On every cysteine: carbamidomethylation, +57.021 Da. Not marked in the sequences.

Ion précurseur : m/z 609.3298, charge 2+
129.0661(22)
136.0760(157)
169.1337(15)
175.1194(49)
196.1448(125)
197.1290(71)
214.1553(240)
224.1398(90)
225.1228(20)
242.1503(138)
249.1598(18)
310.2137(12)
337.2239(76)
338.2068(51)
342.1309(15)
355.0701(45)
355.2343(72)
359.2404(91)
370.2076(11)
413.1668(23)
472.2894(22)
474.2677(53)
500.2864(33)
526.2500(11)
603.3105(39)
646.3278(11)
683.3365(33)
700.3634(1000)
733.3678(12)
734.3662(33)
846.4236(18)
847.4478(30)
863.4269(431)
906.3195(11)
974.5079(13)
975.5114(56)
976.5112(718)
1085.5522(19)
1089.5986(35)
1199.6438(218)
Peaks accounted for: {"y1 +R": 175.12, "y3 +AI": 359.24, "y4 +D": 474.27, "y5 +E": 603.31, "y6 +P": 700.36, "y7 +Y": 863.43, "y8 +L": 976.51, "y9 +I": 1089.60, "b2 +QI": 242.15, "b3 +L": 355.23, "y6-17": 683.34, "b2-18": 224.14, "b2-17": 225.12, "b3-18": 337.22, "b3-17": 338.21, "b4-18": 500.29, "a2": 214.16, "PED internal": 342.13, "PEDA internal": 413.17, "PEDAI internal": 526.25, "immonium Y": 136.08}
Proposed peptide: QILYPEDAIR
Chance of being right: 99%
Formula: C55H88N14O17; Backbone bonds with an ion: 8 of 9; Protein: Small ribosomal subunit protein mS23 (LOC113491881, A0A7E5V9B4); Protein's organism: Trichoplusia ni; Order not shown by the fragments: A8-I9

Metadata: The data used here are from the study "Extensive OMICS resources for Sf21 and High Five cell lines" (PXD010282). The study covers Spodoptera frugiperda and Trichoplusia ni. Recorded for this sample: strain: High Five; material: cells; extract: tryptic peptides, high pH reversed-phase prefractionated; method: MaxQuant Andromeda peak list, HCD FTMS. Enzyme: trypsin. The software merged each recognised isotope cluster into one peak at charge 1.